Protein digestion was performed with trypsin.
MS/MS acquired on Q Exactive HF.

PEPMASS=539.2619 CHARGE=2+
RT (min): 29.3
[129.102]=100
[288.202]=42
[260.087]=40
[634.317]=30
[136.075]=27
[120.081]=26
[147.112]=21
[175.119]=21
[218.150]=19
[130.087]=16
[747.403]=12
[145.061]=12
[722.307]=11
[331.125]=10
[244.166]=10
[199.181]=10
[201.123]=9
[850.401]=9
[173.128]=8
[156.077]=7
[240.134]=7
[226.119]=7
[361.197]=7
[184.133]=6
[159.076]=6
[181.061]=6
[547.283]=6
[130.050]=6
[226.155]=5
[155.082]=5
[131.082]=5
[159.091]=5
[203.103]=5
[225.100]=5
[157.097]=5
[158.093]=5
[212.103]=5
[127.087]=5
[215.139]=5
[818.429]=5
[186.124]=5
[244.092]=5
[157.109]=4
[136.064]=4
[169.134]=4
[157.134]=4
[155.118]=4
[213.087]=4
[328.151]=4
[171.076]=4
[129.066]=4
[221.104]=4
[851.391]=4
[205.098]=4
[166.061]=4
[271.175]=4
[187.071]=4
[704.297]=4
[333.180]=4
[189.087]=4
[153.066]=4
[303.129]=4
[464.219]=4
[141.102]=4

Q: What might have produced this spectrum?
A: SGDAISSGDLR
Confidence: confident

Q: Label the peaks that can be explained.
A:
288.202	y2
260.087	b3
634.317	y6
175.119	y1
747.403	y7
145.061	b2
331.125	b4
547.283	y5
158.093	y1-17
818.429	y8
244.092	internal GDA
157.109	y1-18
271.175	y2-17
303.129	a4

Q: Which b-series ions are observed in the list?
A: b2, b3 and b4.

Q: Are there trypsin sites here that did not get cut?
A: Zero missed sites.